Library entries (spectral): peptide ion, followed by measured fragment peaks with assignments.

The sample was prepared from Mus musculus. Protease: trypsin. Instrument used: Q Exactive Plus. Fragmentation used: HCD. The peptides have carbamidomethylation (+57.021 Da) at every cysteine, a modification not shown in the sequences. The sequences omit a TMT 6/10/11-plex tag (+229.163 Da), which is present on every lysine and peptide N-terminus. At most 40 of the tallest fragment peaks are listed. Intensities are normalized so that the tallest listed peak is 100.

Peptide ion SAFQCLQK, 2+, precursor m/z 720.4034
(173.149 6), (176.159 6), (186.152 8), (188.159 9),
(230.169 100) (whole tag), (248.179 9), (287.190 5), (289.206 10) (a1),
(317.201 25) (b1), (360.242 14) (a2), (372.279 11), (376.274 36) (y1),
(388.238 30) (b2), (411.245 6), (487.306 6) (y2-NH3), (504.331 23) (y2),
(507.311 12) (a3), (535.305 19) (b3), (554.312 6), (568.308 7),
(617.416 13) (y3), (617.842 14), (653.380 5), (656.421 49),
(663.364 21) (b4), (667.377 11), (688.418 31), (711.894 15) (precursor-NH3++),
(777.446 14) (y4), (795.402 7) (a5), (823.393 19) (b5), (905.503 8) (y5),
(936.479 9) (b6), (1052.567 9) (y6), (1064.531 9) (b7), (1123.602 6) (y7),
(1210.639 7), (1281.681 13), (1282.675 26), (1284.685 23)
Est. probability: 99%

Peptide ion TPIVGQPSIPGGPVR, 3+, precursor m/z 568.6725
(101.071 7) (immonium Q), (110.072 9), (155.081 7) (internal PG), (157.097 15) (internal VG),
(167.081 25) (internal PS-H2O), (174.124 6), (175.119 18) (y1), (185.092 22) (internal PS),
(186.087 18) (internal GQ), (200.641 12), (212.103 9) (internal PGG), (230.170 25) (whole tag),
(248.181 8), (280.165 8), (287.191 9), (291.671 20) (y6++),
(303.223 9) (a1), (331.218 39) (b1), (343.254 6), (348.205 15),
(354.213 6) (y3-NH3), (380.229 9), (384.242 7), (408.224 8) (internal PGGPV),
(428.262 6) (y4), (485.283 19) (y5), (513.360 19) (a3), (516.336 6),
(541.354 79) (b3), (565.309 15) (y6-NH3), (582.335 100) (y6), (612.427 6) (a4),
(640.422 35) (b4), (695.418 6) (y7), (697.444 18) (b5), (714.471 8),
(782.451 9) (y8), (797.507 7) (a6), (825.502 23) (b6), (879.503 39) (y9)
Est. probability: 99%

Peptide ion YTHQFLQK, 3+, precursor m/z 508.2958
(101.071 27) (immonium Q), (110.071 48) (immonium H), (120.081 17) (immonium F), (136.075 12) (immonium Y),
(188.159 8), (230.128 7), (230.169 100) (whole tag), (231.112 7),
(248.180 16), (302.175 29), (303.684 7), (316.172 19) (b3++),
(324.686 50), (366.204 9), (376.274 63) (y1), (380.201 58) (b4++),
(393.231 19) (b1), (431.225 14), (447.311 8), (450.255 10),
(453.735 7) (b5++), (466.284 11) (a2), (476.269 10) (b2-H2O), (486.618 8),
(486.965 7), (487.306 19) (y2-NH3), (489.357 8), (494.279 41) (b2),
(500.333 7), (504.332 39) (y2), (528.332 9), (575.369 9),
(603.343 17) (a3), (617.416 27) (y3), (631.338 38) (b3), (687.459 7),
(764.483 15) (y4), (858.558 10), (859.557 18), (861.567 14)
Est. probability: 99%

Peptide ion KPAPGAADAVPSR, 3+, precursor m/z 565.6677
(110.071 7), (136.075 36), (173.149 7), (175.118 20) (y1),
(176.159 7), (188.159 8), (230.169 100) (whole tag), (247.196 8),
(272.191 7), (280.219 24), (294.217 19) (b1++), (316.217 10),
(331.216 7), (342.176 15) (y3-NH3), (344.212 32), (359.203 11) (y3),
(364.264 20), (376.274 11), (378.261 18) (b3++), (455.296 8) (b5++),
(463.307 8), (476.820 6), (490.816 8) (b6++), (491.315 9) (b6++ 13C),
(529.308 31) (y5), (544.340 16), (557.334 9), (583.849 41) (b8++),
(587.426 11) (b1), (619.367 16) (b9++), (769.435 8), (769.934 10),
(770.441 13), (782.385 13), (787.485 25), (940.480 11) (y10),
(973.567 10), (974.569 12), (975.575 12), (1108.569 15) (y12)
Est. probability: 99%

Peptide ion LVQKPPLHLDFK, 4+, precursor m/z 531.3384
(101.071 9) (immonium Q), (110.071 100) (immonium H), (120.081 9) (immonium F), (136.075 5),
(143.117 4), (159.091 40), (159.112 4), (175.118 9),
(183.149 6), (220.656 5), (223.155 6) (internal LH-CO), (230.169 80) (whole tag),
(248.180 53), (251.149 6) (internal LH), (315.258 12) (a1), (343.253 49) (b1),
(376.274 24) (y1), (442.321 9) (b2), (444.759 6) (y5++), (448.634 6),
(450.324 9), (464.322 66) (b4++), (473.326 13), (485.948 4),
(494.933 5), (512.848 9) (b5++), (523.342 32) (y2), (534.002 4) (b10+++),
(534.336 6) (b10+++ 13C), (539.374 15), (547.377 4), (570.380 7) (b3),
(578.311 10), (603.918 31), (617.916 46) (b7++), (638.369 31) (y3),
(649.864 5), (686.444 5) (b8++), (691.395 12), (751.452 17) (y4)
Est. probability: 99%

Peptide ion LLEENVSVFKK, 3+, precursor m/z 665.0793
(110.071 7), (120.081 11) (immonium F), (136.075 33), (169.096 6),
(173.149 6), (175.118 6), (176.159 6), (186.123 6),
(188.159 8), (230.169 100) (whole tag), (248.180 13), (315.258 13) (a1),
(343.253 22) (b1), (367.225 6), (376.274 41) (y1), (377.237 5),
(440.803 6) (y3++), (456.337 10) (b2), (463.307 5), (489.359 18),
(533.854 5) (y5++), (534.348 8), (585.379 10) (b3), (588.426 6),
(669.448 11), (696.337 5), (705.432 5), (714.420 9) (b4),
(724.385 9), (769.952 5), (795.402 5), (825.993 5) (y10++),
(826.493 8) (y10++ 13C), (828.464 14) (b5), (880.598 8) (y3), (918.049 6),
(918.552 20), (919.053 25), (958.471 7), (1066.698 6) (y5)
Est. probability: 99%